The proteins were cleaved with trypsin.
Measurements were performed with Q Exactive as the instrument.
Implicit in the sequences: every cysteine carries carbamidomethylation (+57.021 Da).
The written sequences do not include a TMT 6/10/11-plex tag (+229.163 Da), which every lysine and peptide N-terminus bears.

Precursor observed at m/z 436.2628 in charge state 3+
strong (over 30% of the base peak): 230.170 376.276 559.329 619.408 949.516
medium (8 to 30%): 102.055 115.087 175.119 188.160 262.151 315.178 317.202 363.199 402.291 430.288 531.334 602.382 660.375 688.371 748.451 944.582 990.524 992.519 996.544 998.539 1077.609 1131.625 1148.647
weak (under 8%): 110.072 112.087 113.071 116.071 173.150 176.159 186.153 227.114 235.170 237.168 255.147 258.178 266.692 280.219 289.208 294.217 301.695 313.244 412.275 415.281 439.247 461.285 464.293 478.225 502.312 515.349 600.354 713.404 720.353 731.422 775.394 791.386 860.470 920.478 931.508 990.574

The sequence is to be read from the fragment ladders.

Precursor m/z = 436.2628, charge = 3+, neutral mass = 1305.767 Da.

y ions: C-terminus first, starting mass water plus a proton (19.018):
y1 376.276: +357.258 = K(+229.16)
y3 619.408: +243.132 = a gap that may be R + S (this step gives no order)
y4 748.451: +129.043 = E
y6 990.574: +242.123 = a gap that may be E + L/I (this step gives no order)
Whole peptide (MH+) minus the last y ion: 316.20 = S with the terminal +229.16

From the N-terminus, the b series, with one proton (1.007) as its origin:
b1 317.202: +316.195 = S with the terminal +229.16
b2 430.288: +113.086 = L/I
b3 559.329: +129.041 = E
b4 688.371: +129.042 = E
b6 931.508: +243.137 = a gap that may be R + S (this step gives no order)
MH+ less water exceeds the last b ion by 357.26, corresponding to K(+229.16)

From these steps alone: SLEE[243.137 Da]K. Each L may be isoleucine.

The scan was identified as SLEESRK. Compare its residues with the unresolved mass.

- SR: calculated 243.133, observed 243.137
Its calculated mass is 1305.766 Da, and the precursor gives 1305.767.

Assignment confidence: confident, 99%
Labelled peaks: 102.055 imm(E), 112.087 imm(R-NH3), 230.170 whole tag, 258.178 y2-NH3++, 266.692 y2++, 289.208 a1, 301.695 y3-NH3++, 317.202 b1, 376.276 y1, 402.291 a2, 412.275 b2-H2O, 430.288 b2, 439.247 y5++, 515.349 y2-NH3, 531.334 a3, 559.329 b3, 602.382 y3-NH3, 619.408 y3, 660.375 a4, 688.371 b4, 731.422 y4-NH3, 748.451 y4, 860.470 y5-NH3, 931.508 b6, 990.574 y6